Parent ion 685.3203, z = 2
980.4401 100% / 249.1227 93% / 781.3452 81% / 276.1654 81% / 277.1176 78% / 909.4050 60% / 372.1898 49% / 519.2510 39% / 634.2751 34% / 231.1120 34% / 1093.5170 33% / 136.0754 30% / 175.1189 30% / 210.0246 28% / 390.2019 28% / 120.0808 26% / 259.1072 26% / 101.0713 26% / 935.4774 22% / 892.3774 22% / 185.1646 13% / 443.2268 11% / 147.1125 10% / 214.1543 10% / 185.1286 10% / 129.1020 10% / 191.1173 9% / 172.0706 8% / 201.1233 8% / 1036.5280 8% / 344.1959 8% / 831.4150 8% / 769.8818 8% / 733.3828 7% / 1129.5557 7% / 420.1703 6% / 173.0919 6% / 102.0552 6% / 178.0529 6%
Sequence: EFLAQFDQDTR - 99%
Calculated mass: 1368.6310 Da; Error: -3.6 ppm; Intensity explained: 77%; Bond coverage: 8 of 10; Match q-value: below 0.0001; From protein: Ribonuclease VapC (vapC, A0A9R0P5G1); Measured neutral mass: 1368.626 Da
Labelled peaks: {"y8": 980.4401, "a2": 249.1227, "y6": 781.3452, "y2": 276.1654, "b2": 277.1176, "y7": 909.4050, "b3-18": 372.1898, "y4": 519.2510, "y5": 634.2751, "y9": 1093.5170, "y1": 175.1189, "b3": 390.2019, "imm. F": 120.0808, "b2-18": 259.1072, "imm. Q": 101.0713, "y7-17": 892.3774, "b4-18": 443.2268, "internal LA": 185.1286, "a1": 102.0552}

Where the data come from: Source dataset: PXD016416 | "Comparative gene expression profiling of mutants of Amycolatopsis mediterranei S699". Source organism: Amycolatopsis mediterranei S699. Proteins were cut into peptides with trypsin. The instrument used was Q Exactive.